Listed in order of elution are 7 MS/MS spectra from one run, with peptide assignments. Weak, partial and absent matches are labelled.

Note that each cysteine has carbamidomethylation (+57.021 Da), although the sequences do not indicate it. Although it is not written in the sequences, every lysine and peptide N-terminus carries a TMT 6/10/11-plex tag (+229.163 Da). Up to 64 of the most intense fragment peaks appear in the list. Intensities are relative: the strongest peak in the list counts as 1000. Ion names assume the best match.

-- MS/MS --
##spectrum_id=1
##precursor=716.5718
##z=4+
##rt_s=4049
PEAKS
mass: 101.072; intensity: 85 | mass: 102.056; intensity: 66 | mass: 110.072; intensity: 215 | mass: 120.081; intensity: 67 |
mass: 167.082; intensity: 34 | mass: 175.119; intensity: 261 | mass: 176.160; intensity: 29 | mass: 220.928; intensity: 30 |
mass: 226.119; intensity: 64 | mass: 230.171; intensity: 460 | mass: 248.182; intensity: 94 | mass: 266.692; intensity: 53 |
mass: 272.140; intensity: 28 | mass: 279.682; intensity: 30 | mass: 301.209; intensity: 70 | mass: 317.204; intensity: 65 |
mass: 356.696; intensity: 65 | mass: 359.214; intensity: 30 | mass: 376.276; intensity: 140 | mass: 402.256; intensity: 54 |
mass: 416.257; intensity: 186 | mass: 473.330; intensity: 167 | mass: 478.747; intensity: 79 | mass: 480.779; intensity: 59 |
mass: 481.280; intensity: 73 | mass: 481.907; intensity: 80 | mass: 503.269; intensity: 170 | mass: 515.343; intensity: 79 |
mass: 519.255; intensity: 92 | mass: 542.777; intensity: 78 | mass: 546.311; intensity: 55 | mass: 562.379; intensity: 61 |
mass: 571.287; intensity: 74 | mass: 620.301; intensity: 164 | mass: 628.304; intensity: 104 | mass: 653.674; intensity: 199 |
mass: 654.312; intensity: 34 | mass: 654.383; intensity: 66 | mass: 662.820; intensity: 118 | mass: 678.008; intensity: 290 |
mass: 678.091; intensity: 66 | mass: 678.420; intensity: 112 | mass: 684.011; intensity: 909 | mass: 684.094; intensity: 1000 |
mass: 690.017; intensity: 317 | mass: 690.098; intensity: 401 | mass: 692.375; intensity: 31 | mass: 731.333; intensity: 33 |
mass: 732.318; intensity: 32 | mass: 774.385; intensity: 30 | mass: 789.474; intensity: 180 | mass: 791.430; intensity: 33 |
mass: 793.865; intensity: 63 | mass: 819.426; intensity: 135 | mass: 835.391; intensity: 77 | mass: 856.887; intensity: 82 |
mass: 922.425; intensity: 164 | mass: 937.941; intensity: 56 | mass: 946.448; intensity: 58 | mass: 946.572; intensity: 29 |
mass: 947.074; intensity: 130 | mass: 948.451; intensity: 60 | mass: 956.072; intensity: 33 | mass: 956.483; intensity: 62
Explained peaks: 175.12 y1 +R | 519.26 y4 +SQE | 620.30 y5 +T | 835.39 y7 +SQ | 922.43 y8 +S | 301.21 b1 +A | 402.26 b2 +T | 515.34 b3 +I | 819.43 b6 +SGC | 956.48 b7 +H | 478.75 b7^2 | 542.78 b8^2 +Q | 571.29 b9^2 +G | 628.30 b10^2 +N | 731.33 y6-NH3 | 662.82 b11-H3PO4^2 | 793.87 b13-H3PO4^2 | 791.43 a6 | 101.07 Q immonium | 102.06 E immonium | 110.07 H immonium | 120.08 F immonium | 230.17 tag ion
Putative peptide: ATISGCHQGNS[Phospho]FDGSLSSQTSQER
Probability correct: 0.90
Alternatives: ATISGCHQGNSFDGS[Phospho]LSSQTSQER (confidence 0.05)
These differ only in where the modification sits.
Molecular formula: C109[13C]4H181N35[15N]O47PS
Error: +4.8 ppm
Cleavages seen: 13 of 23
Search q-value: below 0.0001
Source protein: Protein unc-80 homolog (Unc80, Q8BLN6)
Position in protein: 285-308
Taxon: Mus musculus

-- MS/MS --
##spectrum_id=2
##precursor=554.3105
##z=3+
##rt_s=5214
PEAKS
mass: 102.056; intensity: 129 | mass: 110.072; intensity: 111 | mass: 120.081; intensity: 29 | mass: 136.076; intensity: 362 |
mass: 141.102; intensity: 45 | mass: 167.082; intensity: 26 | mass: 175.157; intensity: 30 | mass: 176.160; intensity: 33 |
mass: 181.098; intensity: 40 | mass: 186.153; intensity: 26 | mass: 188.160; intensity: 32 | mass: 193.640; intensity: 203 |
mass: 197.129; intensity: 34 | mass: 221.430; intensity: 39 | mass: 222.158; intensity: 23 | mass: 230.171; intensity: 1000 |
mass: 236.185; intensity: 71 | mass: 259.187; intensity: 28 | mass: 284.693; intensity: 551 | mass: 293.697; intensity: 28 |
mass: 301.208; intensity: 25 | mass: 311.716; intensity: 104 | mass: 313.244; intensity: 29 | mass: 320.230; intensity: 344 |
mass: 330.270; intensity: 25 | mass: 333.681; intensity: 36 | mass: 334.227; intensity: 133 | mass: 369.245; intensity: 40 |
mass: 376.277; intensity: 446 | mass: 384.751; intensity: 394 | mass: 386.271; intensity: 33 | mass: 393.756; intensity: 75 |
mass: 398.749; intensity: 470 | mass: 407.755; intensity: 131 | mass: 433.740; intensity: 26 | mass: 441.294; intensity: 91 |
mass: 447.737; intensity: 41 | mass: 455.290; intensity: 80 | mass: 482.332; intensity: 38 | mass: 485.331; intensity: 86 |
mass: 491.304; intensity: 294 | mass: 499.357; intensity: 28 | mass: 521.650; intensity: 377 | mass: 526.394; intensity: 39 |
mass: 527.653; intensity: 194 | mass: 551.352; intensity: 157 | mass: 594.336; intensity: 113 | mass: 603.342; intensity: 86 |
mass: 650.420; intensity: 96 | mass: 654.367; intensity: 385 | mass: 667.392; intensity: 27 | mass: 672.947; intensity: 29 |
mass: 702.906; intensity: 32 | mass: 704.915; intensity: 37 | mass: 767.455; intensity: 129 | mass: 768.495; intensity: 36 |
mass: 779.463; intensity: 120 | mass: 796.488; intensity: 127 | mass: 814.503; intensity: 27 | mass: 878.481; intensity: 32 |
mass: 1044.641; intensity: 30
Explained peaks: 376.28 y1 +K | 491.30 y2 +D | 654.37 y3 +Y | 767.46 y4 +I | 386.27 b1 +R | 193.64 b1^2 | 499.36 b2 +L | 333.68 b3^2 +S[Phospho] | 447.74 b5^2 +VE | 878.48 y5-H2O | 482.33 b2-NH3 | 284.69 b3-H3PO4^2 | 334.23 b4-H3PO4^2 | 796.49 b5-H3PO4 | 398.75 b5-H3PO4^2 | 455.29 b6-H3PO4^2 | 594.34 b8-H3PO4^2 | 521.65 precursor-H3PO4^3 | 102.06 E immonium | 136.08 Y immonium | 230.17 tag ion
Putative peptide: RLS[Phospho]VEIYDK
Probability correct: 0.99
Molecular formula: C66[13C]8H124N15[15N]2O23P
Error: +5.7 ppm
Cleavages seen: 7 of 8
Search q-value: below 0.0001
Source protein: Potassium channel subfamily K member 2 (Kcnk2, P97438)
Position in protein: 346-354
Taxon: Mus musculus

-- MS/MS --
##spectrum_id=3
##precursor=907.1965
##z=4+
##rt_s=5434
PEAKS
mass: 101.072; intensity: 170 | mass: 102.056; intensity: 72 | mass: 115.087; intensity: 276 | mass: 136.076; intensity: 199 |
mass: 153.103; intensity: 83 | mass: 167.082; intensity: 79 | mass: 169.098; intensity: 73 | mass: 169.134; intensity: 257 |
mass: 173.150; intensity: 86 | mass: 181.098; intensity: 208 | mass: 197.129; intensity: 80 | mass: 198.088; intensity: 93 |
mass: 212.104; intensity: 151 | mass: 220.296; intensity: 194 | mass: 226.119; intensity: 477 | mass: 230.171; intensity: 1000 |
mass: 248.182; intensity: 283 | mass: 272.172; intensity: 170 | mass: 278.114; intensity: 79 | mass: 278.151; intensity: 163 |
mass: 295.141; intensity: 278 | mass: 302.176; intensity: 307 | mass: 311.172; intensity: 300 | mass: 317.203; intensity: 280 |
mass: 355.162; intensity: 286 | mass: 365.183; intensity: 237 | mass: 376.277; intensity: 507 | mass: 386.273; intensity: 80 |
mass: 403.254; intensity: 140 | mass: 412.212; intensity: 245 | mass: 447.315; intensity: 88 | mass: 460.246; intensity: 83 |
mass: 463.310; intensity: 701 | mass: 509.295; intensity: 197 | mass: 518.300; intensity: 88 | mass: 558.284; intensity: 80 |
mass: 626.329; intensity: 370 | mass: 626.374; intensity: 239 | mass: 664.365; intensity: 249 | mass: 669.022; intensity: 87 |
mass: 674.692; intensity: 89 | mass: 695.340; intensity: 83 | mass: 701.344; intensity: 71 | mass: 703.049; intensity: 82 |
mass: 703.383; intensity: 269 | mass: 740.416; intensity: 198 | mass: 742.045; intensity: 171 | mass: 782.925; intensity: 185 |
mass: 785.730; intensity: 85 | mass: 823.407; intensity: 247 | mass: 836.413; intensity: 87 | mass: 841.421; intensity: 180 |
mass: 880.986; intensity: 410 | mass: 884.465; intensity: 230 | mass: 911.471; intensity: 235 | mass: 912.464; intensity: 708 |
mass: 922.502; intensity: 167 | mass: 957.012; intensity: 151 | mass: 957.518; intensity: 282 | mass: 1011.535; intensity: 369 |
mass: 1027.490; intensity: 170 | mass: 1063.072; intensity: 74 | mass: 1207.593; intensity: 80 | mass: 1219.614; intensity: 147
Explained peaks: 376.28 y1 +K | 447.32 y2 +A | 664.37 y4 +GC | 836.41 y6 +GD | 1207.59 y9 +LEE | 782.93 y10^2 +K | 880.99 y12^2 +PV | 317.20 b1 +S | 626.33 b4 +PPD | 841.42 b6 +QS | 912.46 b7 +A | 1011.54 b8 +V | 922.50 y13-H3PO4^2 | 1063.07 y16-H3PO4^2 | 823.41 b6-H2O | 884.47 a7 | 311.17 internal-VPN | 101.07 Q immonium | 102.06 E immonium | 230.17 tag ion
Putative peptide: SPPDQSAVPNT[Phospho]PPST[Phospho]PVKLEEGDGCAK
Probability correct: 0.90
Alternatives: SPPDQSAVPNT[Phospho]PPS[Phospho]TPVKLEEGDGCAK (confidence 0.10)
These differ only in where the modification sits.
Molecular formula: C141[13C]12H250N35[15N]3O56P2S
Error: +4.9 ppm
Cleavages seen: 12 of 26
Source protein: Alpha-adducin (Add1, F8WHZ9)
Position in protein: 631-657
Taxon: Mus musculus

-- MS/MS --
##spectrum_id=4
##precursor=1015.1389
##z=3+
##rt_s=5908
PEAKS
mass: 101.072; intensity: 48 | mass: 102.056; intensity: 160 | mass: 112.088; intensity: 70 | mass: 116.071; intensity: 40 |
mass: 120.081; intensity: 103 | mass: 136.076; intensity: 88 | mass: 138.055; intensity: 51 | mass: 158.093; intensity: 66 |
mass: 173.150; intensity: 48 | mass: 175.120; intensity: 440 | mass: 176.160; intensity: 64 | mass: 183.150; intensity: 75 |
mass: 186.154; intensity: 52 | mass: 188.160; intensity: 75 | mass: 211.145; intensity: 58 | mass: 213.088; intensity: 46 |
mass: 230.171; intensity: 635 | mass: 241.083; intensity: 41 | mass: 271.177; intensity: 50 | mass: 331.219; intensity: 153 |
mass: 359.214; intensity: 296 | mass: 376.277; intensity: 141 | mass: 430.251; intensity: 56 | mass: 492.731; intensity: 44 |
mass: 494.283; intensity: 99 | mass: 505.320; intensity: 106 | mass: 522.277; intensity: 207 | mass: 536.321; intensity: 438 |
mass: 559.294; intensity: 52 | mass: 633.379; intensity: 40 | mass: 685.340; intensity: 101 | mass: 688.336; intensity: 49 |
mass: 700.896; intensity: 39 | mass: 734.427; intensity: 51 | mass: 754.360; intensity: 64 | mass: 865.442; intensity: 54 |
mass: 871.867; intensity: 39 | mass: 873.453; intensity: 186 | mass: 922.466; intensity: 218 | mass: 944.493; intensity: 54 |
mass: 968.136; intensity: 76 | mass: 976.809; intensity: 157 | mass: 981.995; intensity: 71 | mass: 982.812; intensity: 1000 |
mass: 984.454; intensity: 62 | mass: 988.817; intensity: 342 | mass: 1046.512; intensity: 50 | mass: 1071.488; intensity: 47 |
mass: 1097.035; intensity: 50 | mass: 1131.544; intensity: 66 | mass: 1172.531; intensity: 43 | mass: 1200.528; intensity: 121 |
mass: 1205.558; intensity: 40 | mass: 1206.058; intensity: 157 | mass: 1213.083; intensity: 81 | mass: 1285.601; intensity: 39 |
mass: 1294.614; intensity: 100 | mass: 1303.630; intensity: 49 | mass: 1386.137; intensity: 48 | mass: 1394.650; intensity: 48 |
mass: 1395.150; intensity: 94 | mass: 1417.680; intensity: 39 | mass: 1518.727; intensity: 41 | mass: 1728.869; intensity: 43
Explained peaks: 175.12 y1 +R | 536.32 y4 +TFL | 922.47 y8 | 873.45 y16^2 | 359.21 b1 +E | 522.28 b2 +Y | 685.34 b3 +Y | 158.09 y1-NH3 | 271.18 y2-NH3 | 1417.68 y13-NH3 | 1518.73 y14-NH3 | 1728.87 y16-NH3 | 754.36 b4-H3PO4 | 984.45 b6-H3PO4 | 1071.49 b7-H3PO4 | 1200.53 b8-H3PO4 | 1205.56 b20-H3PO4^2 | 331.22 a1 | 494.28 a2 | 101.07 Q immonium | 102.06 E immonium | 112.09 R-NH3 immonium | 120.08 F immonium | 136.08 Y immonium | 230.17 tag ion
Putative peptide: EYYS[Phospho]TESEPLTNGGQRPSSDTFLR
Probability correct: 0.60
Alternatives: EYYST[Phospho]ESEPLTNGGQRPSSDTFLR (confidence 0.20); EYYSTES[Phospho]EPLTNGGQRPSSDTFLR (confidence 0.10)
These differ only in where the modification sits.
Source protein: Bridge-like lipid transfer protein family member 3B (Bltp3b, A2RSJ4)
Position in protein: 771-794
Taxon: Mus musculus

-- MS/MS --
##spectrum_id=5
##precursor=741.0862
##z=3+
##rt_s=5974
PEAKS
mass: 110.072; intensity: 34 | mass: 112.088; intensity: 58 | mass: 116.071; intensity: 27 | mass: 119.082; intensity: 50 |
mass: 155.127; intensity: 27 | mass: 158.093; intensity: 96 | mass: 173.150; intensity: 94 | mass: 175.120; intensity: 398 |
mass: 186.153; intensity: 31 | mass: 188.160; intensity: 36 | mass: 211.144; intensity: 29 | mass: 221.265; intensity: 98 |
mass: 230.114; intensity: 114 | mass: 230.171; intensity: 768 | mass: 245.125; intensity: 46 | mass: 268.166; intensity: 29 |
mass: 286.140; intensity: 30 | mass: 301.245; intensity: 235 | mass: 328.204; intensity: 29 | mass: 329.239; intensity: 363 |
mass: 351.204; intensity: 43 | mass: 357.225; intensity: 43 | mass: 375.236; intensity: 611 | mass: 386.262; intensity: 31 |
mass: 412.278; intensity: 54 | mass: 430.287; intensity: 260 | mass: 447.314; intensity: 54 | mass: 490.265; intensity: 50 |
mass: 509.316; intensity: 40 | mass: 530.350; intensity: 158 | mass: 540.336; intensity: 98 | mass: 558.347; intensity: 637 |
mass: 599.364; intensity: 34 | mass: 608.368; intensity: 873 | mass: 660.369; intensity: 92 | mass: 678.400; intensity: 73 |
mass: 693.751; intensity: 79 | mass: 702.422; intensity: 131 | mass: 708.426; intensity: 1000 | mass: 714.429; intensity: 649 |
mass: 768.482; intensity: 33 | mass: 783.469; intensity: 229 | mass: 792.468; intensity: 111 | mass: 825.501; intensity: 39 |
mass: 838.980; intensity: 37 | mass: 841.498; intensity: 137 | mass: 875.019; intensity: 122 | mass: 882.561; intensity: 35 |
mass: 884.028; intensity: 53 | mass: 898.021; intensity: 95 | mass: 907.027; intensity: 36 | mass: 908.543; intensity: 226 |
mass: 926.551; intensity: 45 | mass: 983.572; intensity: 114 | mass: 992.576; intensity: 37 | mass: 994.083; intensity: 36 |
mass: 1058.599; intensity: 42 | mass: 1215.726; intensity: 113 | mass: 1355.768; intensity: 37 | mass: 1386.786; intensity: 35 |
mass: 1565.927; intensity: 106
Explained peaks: 175.12 y1 +R | 375.24 y3 +LS | 490.27 y4 +D | 660.37 y6 +AV | 509.32 y7^2 +K | 1215.73 y9 +PT | 608.37 y9^2 | 329.24 b1 +V | 430.29 b2 +T | 558.35 b3 +Q | 768.48 b5 +PL | 825.50 b6 +G | 158.09 y1-NH3 | 245.13 y2-NH3 | 357.23 y3-H2O | 599.36 y9-H2O^2 | 678.40 y11-H3PO4^2 | 1565.93 y13-H3PO4 | 783.47 y13-H3PO4^2 | 898.02 y15-H3PO4^2 | 412.28 b2-H2O | 540.34 b3-H2O | 908.54 b7-H3PO4 | 875.02 b13-H3PO4^2 | 301.25 a1 | 530.35 a3 | 708.43 precursor-H3PO4^3 | 211.14 internal-PL | 230.11 internal-TQ | 268.17 internal-PLG | 286.14 internal-AVD | 841.50 internal-PTKAVD | 112.09 R-NH3 immonium | 230.17 tag ion
Putative peptide: VTQPLGT[Phospho]PTKAVDLSR
Probability correct: 0.98
Molecular formula: C89[13C]8H168N23[15N]2O31P
Error: +3.7 ppm
Cleavages seen: 11 of 15
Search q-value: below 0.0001

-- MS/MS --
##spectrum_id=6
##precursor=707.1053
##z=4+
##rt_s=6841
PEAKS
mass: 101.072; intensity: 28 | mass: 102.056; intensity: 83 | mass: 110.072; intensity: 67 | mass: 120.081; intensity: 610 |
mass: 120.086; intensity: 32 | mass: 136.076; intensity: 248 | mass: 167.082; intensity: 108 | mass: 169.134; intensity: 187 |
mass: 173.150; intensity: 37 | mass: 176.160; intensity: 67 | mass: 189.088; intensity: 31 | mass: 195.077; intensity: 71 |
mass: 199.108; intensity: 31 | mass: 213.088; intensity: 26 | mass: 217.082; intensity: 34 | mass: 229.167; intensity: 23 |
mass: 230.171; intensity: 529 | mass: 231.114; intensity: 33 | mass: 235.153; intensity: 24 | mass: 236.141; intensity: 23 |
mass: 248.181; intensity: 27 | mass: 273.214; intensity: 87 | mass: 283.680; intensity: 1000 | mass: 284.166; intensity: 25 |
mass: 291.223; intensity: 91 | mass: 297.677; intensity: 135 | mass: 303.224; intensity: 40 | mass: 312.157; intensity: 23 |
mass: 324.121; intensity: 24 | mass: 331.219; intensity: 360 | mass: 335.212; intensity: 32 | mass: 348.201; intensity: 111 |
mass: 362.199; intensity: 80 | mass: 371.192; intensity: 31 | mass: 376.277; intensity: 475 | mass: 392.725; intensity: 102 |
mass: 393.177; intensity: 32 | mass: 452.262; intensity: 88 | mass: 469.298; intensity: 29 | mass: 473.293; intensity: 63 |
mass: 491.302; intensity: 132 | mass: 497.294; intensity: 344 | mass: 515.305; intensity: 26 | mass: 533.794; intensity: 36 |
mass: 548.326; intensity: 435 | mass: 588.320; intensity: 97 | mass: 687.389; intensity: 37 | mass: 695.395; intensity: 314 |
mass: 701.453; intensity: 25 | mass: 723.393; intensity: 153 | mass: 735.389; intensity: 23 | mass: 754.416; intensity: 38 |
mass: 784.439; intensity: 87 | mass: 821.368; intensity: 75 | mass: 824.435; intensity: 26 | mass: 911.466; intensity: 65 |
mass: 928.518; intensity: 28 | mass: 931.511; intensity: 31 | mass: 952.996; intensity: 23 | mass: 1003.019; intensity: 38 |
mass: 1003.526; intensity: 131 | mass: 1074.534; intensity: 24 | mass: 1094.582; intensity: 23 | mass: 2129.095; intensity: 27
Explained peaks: 376.28 y1 +K | 491.30 y2 +D | 548.33 y3 +G | 695.40 y4 +F | 348.20 y4^2 | 824.44 y5 +E | 911.47 y6 +S | 1074.53 y7 +Y | 1003.02 y13^2 | 331.22 b1 +T | 821.37 b5 | 473.29 y2-H2O | 497.29 b3-H3PO4 | 723.39 b5-H3PO4 | 303.22 a1 | 189.09 internal-SE-CO | 217.08 internal-SE | 312.16 internal-PVD | 588.32 internal-DKD | 687.39 internal-VDKD | 735.39 internal-DKDF | 784.44 internal-PVDKD | 931.51 internal-PVDKDF | 102.06 E immonium | 120.08 F immonium | 136.08 Y immonium | 230.17 tag ion
Putative peptide: TPS[Phospho]PEPVDKDFYSEFGDK
Probability correct: 0.98
Molecular formula: C117[13C]12H193N23[15N]3O42P
Error: +3.7 ppm
Cleavages seen: 9 of 17
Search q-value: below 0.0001
Source protein: Nischarin (Nisch, Q80TM9)
Position in protein: 1371-1388
Taxon: Mus musculus

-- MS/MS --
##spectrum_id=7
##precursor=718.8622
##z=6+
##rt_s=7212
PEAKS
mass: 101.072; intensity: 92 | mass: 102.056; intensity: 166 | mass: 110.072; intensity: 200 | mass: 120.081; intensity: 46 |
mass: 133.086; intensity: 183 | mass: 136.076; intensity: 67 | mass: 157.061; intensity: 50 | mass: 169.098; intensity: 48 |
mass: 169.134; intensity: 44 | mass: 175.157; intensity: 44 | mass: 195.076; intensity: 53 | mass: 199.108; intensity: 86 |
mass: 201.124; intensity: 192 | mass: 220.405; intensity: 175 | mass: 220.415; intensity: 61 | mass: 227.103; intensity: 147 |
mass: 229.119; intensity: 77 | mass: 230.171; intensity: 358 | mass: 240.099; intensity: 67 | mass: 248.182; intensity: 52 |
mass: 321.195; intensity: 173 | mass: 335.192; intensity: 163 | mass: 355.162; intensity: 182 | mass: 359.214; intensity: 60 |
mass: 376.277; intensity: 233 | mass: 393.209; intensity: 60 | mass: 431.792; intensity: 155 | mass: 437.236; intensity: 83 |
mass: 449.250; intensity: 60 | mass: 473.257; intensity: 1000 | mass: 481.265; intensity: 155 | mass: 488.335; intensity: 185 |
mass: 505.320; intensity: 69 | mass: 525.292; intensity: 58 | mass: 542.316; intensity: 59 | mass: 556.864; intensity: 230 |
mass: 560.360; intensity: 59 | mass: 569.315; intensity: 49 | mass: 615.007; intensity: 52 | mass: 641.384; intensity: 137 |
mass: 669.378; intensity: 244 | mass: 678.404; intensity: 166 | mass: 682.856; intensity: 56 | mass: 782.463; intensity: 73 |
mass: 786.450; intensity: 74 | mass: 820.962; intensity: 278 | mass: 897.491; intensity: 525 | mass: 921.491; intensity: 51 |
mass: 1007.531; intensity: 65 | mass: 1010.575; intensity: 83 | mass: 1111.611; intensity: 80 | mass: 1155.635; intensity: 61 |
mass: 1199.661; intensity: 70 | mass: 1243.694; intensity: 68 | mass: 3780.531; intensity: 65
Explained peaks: 376.28 y1 +K | 505.32 y2 +E | 431.79 y3^2 +K | 488.34 y4^2 +L | 556.86 y5^2 +H | 678.40 y7^2 +NE | 359.21 b1 +E | 473.26 b2 +N | 669.38 b4 +PV | 782.46 b5 +L | 897.49 b6 +D | 1010.58 b7 +I | 786.45 y9-H3PO4^2 | 542.32 a3 | 641.38 a4 | 199.11 internal-PE-CO | 201.12 internal-LD-CO | 227.10 internal-PE | 229.12 internal-LD | 355.16 internal-PEQ | 101.07 Q immonium | 102.06 E immonium | 110.07 H immonium | 120.08 F immonium | 230.17 tag ion
Putative peptide: ENPVLDIVSNPEQSAVEQGDSNSS[Phospho]FNEHLKEK
Probability correct: 0.55
Alternatives: ENPVLDIVS[Phospho]NPEQSAVEQGDSNSSFNEHLKEK (confidence 0.15); ENPVLDIVSNPEQS[Phospho]AVEQGDSNSSFNEHLKEK (confidence 0.10); ENPVLDIVSNPEQSAVEQGDS[Phospho]NSSFNEHLKEK (confidence 0.05)
These differ only in where the modification sits.

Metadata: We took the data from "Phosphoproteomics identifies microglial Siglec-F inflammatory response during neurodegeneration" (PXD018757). This one is from Mus musculus. Experimental condition: method: TMT labelled, phosphopeptide enrichment, LC-MS/MS. The proteins were cleaved with trypsin. Peptide fragmentation: HCD.